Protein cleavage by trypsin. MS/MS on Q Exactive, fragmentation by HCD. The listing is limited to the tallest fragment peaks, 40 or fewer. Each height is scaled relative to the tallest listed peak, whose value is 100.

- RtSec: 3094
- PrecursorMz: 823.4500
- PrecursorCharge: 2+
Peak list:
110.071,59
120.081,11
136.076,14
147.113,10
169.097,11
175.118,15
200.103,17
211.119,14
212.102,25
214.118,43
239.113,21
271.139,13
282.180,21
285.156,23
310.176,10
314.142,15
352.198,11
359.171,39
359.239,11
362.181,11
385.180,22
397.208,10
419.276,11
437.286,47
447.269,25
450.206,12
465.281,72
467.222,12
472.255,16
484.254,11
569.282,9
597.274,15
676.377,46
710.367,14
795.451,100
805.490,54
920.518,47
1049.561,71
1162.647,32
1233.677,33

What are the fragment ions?
y1 (175.118), y3 (359.239), y7 (805.490), y8 (920.518), y9 (1049.561), y10 (1162.647), y11 (1233.677), b2 (214.118), b3 (285.156), b5 (484.254), b5-17 (467.222), AQA internal (271.139), NAQ internal (314.142), NAQA internal (385.180), imm. Y (136.076)

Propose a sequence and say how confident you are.
VNAQAIEN[+0.9840]GYLLALR (99%)

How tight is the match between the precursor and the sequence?
The calculated m/z comes out at 823.4490, for an error of +1.2 ppm.

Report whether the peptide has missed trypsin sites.
Zero missed sites.

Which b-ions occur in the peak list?
b2, b3 and b5.